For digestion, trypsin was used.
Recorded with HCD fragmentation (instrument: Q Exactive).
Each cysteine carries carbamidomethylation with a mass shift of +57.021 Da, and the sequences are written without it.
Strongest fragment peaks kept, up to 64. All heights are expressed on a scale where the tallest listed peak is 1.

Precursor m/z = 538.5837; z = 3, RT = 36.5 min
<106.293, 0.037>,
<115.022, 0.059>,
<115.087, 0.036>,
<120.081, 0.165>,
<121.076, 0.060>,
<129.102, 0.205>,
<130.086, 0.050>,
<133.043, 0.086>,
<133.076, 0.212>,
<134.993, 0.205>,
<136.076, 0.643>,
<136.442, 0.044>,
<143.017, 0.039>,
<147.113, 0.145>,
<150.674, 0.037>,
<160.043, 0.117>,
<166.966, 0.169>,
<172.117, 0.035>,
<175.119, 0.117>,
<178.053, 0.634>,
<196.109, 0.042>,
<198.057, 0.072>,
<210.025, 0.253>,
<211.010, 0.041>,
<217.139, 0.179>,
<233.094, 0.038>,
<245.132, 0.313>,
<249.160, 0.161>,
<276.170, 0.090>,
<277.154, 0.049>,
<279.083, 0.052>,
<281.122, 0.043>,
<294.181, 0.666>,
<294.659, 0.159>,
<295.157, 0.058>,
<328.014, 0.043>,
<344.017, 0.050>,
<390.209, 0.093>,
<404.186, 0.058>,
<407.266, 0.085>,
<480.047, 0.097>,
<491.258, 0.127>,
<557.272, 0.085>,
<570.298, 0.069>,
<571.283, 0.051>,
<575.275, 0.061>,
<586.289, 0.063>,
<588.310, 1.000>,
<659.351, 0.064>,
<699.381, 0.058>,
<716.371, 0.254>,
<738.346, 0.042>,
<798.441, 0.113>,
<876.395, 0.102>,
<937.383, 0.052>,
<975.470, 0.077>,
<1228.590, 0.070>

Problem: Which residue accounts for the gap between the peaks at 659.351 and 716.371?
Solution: The match is glycine (G): gap 57.020, residue mass 57.021.

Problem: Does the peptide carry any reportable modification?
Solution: None.

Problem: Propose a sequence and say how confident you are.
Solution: LYGGPSYCGAPTSQR
Certainty: 99%

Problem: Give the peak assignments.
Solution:
- 133.043: imm C(cam)
- 136.076: imm Y
- 175.119: y1+
- 249.160: a2+
- 277.154: b2+
- 294.659: y5++
- 390.209: y3+
- 491.258: y4+
- 557.272: b6-H2O+
- 570.298: y5-H2O+
- 571.283: y5-NH3+
- 588.310: y5+
- 659.351: y6+
- 716.371: y7+
- 738.346: b7+
- 876.395: y8+
- 937.383: b9-H2O+